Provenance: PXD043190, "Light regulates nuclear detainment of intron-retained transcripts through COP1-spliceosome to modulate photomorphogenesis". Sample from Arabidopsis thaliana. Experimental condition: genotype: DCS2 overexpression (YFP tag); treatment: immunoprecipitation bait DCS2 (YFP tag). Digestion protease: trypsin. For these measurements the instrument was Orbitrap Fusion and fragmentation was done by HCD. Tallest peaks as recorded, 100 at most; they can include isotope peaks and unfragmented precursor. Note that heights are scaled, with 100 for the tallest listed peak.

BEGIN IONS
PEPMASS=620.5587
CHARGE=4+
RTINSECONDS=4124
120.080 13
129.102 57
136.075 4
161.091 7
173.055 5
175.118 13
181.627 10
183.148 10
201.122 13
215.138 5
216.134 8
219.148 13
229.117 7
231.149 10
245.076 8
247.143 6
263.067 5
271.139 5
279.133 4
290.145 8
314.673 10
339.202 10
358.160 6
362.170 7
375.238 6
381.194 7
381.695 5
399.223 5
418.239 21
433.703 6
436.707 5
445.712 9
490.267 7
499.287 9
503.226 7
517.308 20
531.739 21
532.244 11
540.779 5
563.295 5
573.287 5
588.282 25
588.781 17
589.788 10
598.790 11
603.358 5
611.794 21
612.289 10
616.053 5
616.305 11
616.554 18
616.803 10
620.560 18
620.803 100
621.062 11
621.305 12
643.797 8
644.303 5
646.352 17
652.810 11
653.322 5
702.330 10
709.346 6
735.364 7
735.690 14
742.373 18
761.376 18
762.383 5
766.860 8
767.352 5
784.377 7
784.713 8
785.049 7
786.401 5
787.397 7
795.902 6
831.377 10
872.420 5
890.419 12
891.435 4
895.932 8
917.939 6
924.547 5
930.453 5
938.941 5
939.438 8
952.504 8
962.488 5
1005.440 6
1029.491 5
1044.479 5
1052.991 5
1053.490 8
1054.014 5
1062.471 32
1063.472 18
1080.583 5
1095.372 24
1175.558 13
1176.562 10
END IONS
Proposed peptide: KFVDISKEDLELGDEDEVKDR, 99%
Monoisotopic mass: 2478.2126 Da | Mass error: -2.8 ppm | Bond coverage: 19 of 20 | Observed mass: 2478.206 Da | Order taken from the database: S6-K7
Annotation: [(120.080, "immonium F"), (173.055, "int. GD"), (175.118, "y1"), (201.122, "int. IS"), (216.134, "int. SK"), (219.148, "int. FV-CO"), (229.117, "int. DI"), (245.076, "int. ED"), (247.143, "int. FV"), (290.145, "y2"), (314.673, "y5-H2O^2"), (358.160, "int. EDL"), (362.170, "int. FVD"), (375.238, "b3"), (381.194, "y6^2"), (381.695, "y6^2 M+1"), (418.239, "y3"), (436.707, "y7-H2O^2"), (445.712, "y7^2"), (490.267, "b4"), (503.226, "y8^2"), (517.308, "y4"), (531.739, "y9^2"), (532.244, "y9^2 M+1"), (588.282, "y10^2"), (588.781, "y10^2 M+1"), (603.358, "b5"), (616.053, "precursor-H2O^4"), (616.305, "precursor-NH3^4"), (616.554, "precursor-NH3^4 M+1"), (616.803, "precursor-NH3^4 M+2"), (620.560, "precursor^4"), (643.797, "y11-H2O^2"), (644.303, "y11-H2O^2 M+1"), (646.352, "y5"), (652.810, "y11^2"), (702.330, "y18^3"), (709.346, "y12^2"), (735.364, "y19^3"), (761.376, "y6"), (762.383, "y6 M+1"), (766.860, "y13^2"), (784.377, "y20^3"), (784.713, "y20^3 M+1"), (785.049, "y20^3 M+2"), (786.401, "b14-H2O^2"), (831.377, "y14^2"), (872.420, "y7-H2O"), (890.419, "y7"), (938.941, "y16^2"), (939.438, "y16^2 M+1"), (1005.440, "y8"), (1044.479, "y18-NH3^2"), (1052.991, "y18^2"), (1053.490, "y18^2 M+1"), (1062.471, "y9"), (1063.472, "y9 M+1"), (1175.558, "y10"), (1176.562, "y10 M+1")]